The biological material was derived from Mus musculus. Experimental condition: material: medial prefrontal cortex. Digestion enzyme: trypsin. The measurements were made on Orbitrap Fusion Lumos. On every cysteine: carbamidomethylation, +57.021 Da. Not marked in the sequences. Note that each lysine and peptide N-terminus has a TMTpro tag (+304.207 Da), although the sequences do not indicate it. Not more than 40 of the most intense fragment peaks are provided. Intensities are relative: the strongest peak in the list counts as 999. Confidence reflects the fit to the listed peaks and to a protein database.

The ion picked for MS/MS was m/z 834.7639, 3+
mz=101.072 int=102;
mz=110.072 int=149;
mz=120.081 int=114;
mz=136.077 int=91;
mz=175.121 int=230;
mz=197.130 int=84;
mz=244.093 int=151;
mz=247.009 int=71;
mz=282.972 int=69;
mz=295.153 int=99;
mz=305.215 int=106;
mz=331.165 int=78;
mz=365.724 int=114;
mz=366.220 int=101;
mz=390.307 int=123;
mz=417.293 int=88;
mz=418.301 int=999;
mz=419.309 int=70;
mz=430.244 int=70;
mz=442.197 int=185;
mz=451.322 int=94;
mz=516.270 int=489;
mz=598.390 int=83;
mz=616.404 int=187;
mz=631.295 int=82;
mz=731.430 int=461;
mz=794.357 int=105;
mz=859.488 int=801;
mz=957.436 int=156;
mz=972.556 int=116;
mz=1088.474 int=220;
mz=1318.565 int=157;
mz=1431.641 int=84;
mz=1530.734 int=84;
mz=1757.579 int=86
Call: IPTDQIVLTEMYYDGFHR
Certainty: firm
PTMs: only the fixed ones | Formula: C108[13C]7H173N25[15N]2O33S | Error: +4.5 ppm | Cleavages seen: 13 of 17 | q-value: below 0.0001 | Protein match: ubiquitinyl hydrolase 1 (Usp31, E9Q6Y8) | Location: 353-370 | Precursor neutral mass: 2501.270 Da | Stretches of unproven order: P2-T3, T9-E10, G15-H17
Peak identities: 175.121 y1 | 516.270 y4 | 631.295 y5 | 794.357 y6 | 957.436 y7 | 1088.474 y8 | 1318.565 y10 | 1431.641 y11 | 1530.734 y12 | 418.301 b1 | 616.404 b3 | 731.430 b4 | 859.488 b5 | 972.556 b6 | 295.153 y2-NH3 | 598.390 b3-H2O | 390.307 a1 | 244.093 int. DQ | 442.197 int. PTDQ | 101.072 imm(Q) | 110.072 imm(H) | 120.081 imm(F) | 136.077 imm(Y) | 305.215 tag ion